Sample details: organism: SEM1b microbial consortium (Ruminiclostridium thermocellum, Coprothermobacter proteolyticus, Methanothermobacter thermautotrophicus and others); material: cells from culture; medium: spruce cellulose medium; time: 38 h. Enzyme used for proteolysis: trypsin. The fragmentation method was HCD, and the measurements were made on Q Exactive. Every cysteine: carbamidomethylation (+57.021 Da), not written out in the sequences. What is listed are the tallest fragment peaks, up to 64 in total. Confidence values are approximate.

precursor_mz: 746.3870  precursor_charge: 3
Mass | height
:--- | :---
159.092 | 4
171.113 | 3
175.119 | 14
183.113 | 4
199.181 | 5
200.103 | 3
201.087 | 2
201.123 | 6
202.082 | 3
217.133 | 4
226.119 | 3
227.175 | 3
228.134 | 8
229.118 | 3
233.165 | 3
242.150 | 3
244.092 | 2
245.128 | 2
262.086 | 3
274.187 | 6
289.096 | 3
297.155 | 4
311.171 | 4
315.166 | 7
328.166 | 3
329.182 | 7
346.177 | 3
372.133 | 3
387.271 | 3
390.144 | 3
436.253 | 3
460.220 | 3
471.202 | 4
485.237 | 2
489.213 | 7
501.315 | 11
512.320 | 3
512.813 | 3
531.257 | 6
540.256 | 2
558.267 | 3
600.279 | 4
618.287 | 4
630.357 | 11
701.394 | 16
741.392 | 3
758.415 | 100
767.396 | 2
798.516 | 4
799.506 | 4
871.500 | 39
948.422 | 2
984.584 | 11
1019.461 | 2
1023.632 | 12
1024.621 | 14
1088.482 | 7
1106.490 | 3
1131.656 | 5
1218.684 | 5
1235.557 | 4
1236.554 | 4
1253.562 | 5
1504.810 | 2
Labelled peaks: 175.119 -> y1 +R, 274.187 -> y2 +V, 387.271 -> y3 +L, 501.315 -> y4 +N, 630.357 -> y5 +E, 701.394 -> y6 +A, 758.415 -> y7 +G, 871.500 -> y8 +I, 436.253 -> y8^2, 984.584 -> y9 +L, 1131.656 -> y10 +F, 1218.684 -> y11 +S, 1504.810 -> y14 +TNA, 228.134 -> b3 +GAV, 329.182 -> b4 +T, 489.213 -> b5 +C, 948.422 -> b9, 1019.461 -> b10 +A, 1106.490 -> b11 +S, 1253.562 -> b12 +F, 741.392 -> y7-NH3, 311.171 -> b4-H2O, 471.202 -> b5-H2O, 1088.482 -> b11-H2O, 1235.557 -> b12-H2O, 171.113 -> int(AV), 183.113 -> int(VT-H2O), 199.181 -> int(LI-CO), 201.087 -> int(AE), 201.123 -> int(VT), 217.133 -> int(PF-CO), 227.175 -> int(LI), 242.150 -> int(IGA), 244.092 -> int(EN), 245.128 -> int(PF), 262.086 -> int(TC), 328.166 -> int(PFT-H2O), 346.177 -> int(PFT), 460.220 -> int(PFTN), 531.257 -> int(PFTNA), 618.287 -> int(PFTNAS), 1236.554 -> b12-H2O+i
Peptide: GAVTCPFTNASFLIGAENLVR
Confidence in the match: 0.99
Chemical formula: C99H157N27O30S
Monoisotopic mass: 2236.1310 Da
Explained intensity: 79%
From protein: Methyltransferase MtaA/CmuA family (Cthe_2785, A3DJ55)
Residues: 142-162
Taxon: Acetivibrio thermocellus
Order taken from the database: G1-V3, P6-F7, T8-N9